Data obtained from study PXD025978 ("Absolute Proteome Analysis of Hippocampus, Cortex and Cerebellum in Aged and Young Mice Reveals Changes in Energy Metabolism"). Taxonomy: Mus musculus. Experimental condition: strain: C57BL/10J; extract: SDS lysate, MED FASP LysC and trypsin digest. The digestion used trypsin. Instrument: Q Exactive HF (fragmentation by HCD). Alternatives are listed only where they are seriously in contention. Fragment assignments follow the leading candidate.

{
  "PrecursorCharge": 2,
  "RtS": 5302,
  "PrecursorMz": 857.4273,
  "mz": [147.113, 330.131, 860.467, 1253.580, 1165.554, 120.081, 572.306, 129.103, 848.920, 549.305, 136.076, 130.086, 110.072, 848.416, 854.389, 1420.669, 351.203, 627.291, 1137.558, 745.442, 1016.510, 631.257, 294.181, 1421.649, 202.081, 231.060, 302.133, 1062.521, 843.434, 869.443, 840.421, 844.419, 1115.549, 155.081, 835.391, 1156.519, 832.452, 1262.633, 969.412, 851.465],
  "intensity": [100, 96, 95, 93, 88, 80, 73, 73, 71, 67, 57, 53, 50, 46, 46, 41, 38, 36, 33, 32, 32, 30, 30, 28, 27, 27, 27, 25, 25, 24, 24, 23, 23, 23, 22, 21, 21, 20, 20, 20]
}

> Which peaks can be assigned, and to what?
147.113 [y1], 294.181 [y2], 351.203 [y3], 549.305 [y5], 854.389 [y7], 969.412 [y8], 745.442 [b6], 860.467 [b7], 1062.521 [b8], 1165.554 [b9], 1420.669 [b12], 129.103 [y1-H2O], 130.086 [y1-NH3], 843.434 [b7-NH3], 1137.558 [a9], 848.416 [precursor-H2O(2+)], 848.920 [precursor-NH3(2+)], 120.081 [imm(F)]

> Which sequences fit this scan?
RTIQFVDW[+15.9949]CPTGFK (0.90)

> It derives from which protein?
Tubulin alpha-1A chain (Tuba1a, P68369), residues 339 to 352 (other genes whose proteins hold it: 4).

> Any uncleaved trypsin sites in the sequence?
Total missed: 1 (after R1).

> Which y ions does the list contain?
y1, y2, y3, y5, y7 and y8.